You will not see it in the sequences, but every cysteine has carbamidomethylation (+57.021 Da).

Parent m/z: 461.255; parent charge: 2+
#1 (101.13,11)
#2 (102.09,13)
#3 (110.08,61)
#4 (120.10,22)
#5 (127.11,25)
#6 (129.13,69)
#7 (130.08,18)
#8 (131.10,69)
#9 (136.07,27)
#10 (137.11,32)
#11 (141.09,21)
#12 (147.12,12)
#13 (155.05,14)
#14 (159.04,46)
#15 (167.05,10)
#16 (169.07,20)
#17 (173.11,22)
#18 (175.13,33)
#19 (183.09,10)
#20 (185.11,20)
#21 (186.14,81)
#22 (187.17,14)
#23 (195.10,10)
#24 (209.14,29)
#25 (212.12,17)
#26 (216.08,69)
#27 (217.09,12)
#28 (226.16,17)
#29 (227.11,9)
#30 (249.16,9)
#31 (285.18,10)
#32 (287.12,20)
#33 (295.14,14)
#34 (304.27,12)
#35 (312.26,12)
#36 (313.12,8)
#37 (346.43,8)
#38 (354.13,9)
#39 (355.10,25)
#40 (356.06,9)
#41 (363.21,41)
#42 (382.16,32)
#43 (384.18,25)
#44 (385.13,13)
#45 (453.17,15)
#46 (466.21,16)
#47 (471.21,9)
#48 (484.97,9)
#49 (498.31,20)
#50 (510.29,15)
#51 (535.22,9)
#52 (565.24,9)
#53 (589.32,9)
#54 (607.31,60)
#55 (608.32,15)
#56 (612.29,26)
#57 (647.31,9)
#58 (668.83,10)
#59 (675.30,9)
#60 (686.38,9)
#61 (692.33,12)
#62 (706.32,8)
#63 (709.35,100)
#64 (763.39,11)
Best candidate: SAGVPFHAK[Label:13C(6)15N(2)]
Estimated probability: 99%
Modifications: a heavy SILAC label on K9
Formula: C36[13C]6H64N10[15N]2O11
Calculated mass: 920.4959 Da
Backbone bonds with an ion: 7 of 8
From protein: Negative elongation factor A (NELFA, Q9H3P2)
Organism: Homo sapiens
Measured neutral mass: 920.495 Da
Order taken from the database: S1-A2
Peak annotations:
#1 (101.13,11) <?>
#2 (102.09,13) <?>
#3 (110.08,61) <imm. H>
#4 (120.10,22) <imm. F>
#5 (127.11,25) <?>
#6 (129.13,69) <?>
#7 (130.08,18) <?>
#8 (131.10,69) <a2>
#9 (136.07,27) <?>
#10 (137.11,32) <y1-H2O>
#11 (141.09,21) <b2-H2O>
#12 (147.12,12) <?>
#13 (155.05,14) <y1>
#14 (159.04,46) <b2>
#15 (167.05,10) <?>
#16 (169.07,20) <?>
#17 (173.11,22) <?>
#18 (175.13,33) <?>
#19 (183.09,10) <?>
#20 (185.11,20) <?>
#21 (186.14,81) <?>
#22 (187.17,14) <?>
#23 (195.10,10) <?>
#24 (209.14,29) <y2-NH3>
#25 (212.12,17) <?>
#26 (216.08,69) <b3>
#27 (217.09,12) <?>
#28 (226.16,17) <y2>
#29 (227.11,9) <?>
#30 (249.16,9) <?>
#31 (285.18,10) <?>
#32 (287.12,20) <?>
#33 (295.14,14) <?>
#34 (304.27,12) <y5 2+>
#35 (312.26,12) <?>
#36 (313.12,8) <?>
#37 (346.43,8) <?>
#38 (354.13,9) <?>
#39 (355.10,25) <?>
#40 (356.06,9) <?>
#41 (363.21,41) <y3>
#42 (382.16,32) <y7 2+>
#43 (384.18,25) <?>
#44 (385.13,13) <?>
#45 (453.17,15) <?>
#46 (466.21,16) <?>
#47 (471.21,9) <?>
#48 (484.97,9) <?>
#49 (498.31,20) <?>
#50 (510.29,15) <y4>
#51 (535.22,9) <?>
#52 (565.24,9) <?>
#53 (589.32,9) <?>
#54 (607.31,60) <y5>
#55 (608.32,15) <y5 M+1>
#56 (612.29,26) <?>
#57 (647.31,9) <?>
#58 (668.83,10) <?>
#59 (675.30,9) <?>
#60 (686.38,9) <?>
#61 (692.33,12) <?>
#62 (706.32,8) <y6>
#63 (709.35,100) <?>
#64 (763.39,11) <y7>

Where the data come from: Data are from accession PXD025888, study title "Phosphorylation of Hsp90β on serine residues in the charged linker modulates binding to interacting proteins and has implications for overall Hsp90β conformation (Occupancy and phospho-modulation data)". This one is from Homo sapiens. Acquired on Orbitrap Fusion. MS2 resolution: low (0.5 m/z tolerance).